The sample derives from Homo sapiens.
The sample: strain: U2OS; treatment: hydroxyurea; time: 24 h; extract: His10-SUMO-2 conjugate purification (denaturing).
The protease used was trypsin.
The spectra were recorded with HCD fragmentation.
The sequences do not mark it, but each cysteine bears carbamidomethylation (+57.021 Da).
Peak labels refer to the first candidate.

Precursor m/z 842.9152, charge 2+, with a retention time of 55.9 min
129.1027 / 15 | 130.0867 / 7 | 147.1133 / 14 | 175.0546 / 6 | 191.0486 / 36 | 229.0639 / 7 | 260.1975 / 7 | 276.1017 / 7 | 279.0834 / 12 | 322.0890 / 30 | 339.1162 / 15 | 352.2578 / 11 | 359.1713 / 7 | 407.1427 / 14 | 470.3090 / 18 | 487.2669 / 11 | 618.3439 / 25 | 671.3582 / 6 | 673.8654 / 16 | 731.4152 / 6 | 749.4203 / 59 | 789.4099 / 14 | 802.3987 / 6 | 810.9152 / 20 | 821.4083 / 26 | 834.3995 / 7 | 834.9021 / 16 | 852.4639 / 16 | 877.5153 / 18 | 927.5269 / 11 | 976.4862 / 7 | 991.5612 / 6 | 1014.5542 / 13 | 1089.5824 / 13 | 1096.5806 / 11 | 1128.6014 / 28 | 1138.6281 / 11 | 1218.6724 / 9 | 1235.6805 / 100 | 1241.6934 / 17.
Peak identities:
| m/z | ion |
|---|---|
| 147.11 | y1 |
| 260.20 | y2 |
| 749.42 | y7 |
| 877.52 | y8 |
| 991.56 | y9 |
| 1138.63 | y10 |
| 1235.68 | y11 |
| 618.34 | y11(2+) |
| 191.05 | b1 |
| 322.09 | b2 |
| 129.10 | y1-H2O |
| 130.09 | y1-NH3 |
| 731.42 | y7-H2O |
| 673.87 | y12-NH3(2+) |
| 810.92 | p-CH4SO(2+) |
| 834.40 | p-NH3(2+) |
| 359.17 | internal PFN |
| 487.27 | internal PFNK |
What it could be:
1. (carb)-M(ox)MQPFNKPSGTFIK, fair
2. (carb)-MM(ox)QPFNKPSGTFIK, speculative
Localization is not certain.
Organism: Homo sapiens